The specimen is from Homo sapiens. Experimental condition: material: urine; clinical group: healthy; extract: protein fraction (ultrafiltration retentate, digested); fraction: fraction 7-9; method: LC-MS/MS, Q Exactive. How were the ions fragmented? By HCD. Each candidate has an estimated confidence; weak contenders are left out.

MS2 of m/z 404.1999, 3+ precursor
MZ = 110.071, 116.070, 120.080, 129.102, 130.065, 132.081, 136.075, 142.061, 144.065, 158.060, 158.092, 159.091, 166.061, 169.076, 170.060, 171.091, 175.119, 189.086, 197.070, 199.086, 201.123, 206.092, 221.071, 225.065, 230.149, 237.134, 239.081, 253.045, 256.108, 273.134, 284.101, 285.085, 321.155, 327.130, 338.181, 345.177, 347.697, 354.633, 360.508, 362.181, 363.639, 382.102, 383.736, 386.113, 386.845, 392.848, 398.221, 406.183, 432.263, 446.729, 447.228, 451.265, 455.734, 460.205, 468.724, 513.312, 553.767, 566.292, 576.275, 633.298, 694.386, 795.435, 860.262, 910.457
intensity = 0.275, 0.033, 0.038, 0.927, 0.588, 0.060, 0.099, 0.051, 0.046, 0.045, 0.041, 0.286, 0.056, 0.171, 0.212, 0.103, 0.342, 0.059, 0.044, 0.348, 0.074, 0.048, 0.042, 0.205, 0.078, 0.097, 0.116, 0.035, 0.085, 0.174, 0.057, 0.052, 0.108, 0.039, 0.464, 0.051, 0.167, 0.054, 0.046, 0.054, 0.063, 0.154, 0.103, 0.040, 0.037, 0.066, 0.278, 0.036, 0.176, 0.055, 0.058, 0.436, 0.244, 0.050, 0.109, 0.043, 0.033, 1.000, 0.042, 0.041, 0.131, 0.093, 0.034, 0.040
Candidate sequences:
* NWDTKDIYR [confident, 99%]
Mods: none; Formula: C54H79N15O17; Precursor mass error: +0.0 ppm; Matched intensity: 46%
Explained peaks: immonium Y = 136.075; y1-NH3 = 158.092; immonium W = 159.091; y1 = 175.119; internal TK = 230.149; a2 = 273.134; b2-NH3 = 284.101; y2-NH3 = 321.155; y2 = 338.181; internal DTK = 345.177; y5++ = 347.697; y6++ = 398.221; y7-H2O++ = 446.729; y7-H2O++ 13C = 447.228; y3 = 451.265; y7++ = 455.734; internal DTKD = 460.205; y4 = 566.292; y5 = 694.386; y6 = 795.435; y7 = 910.457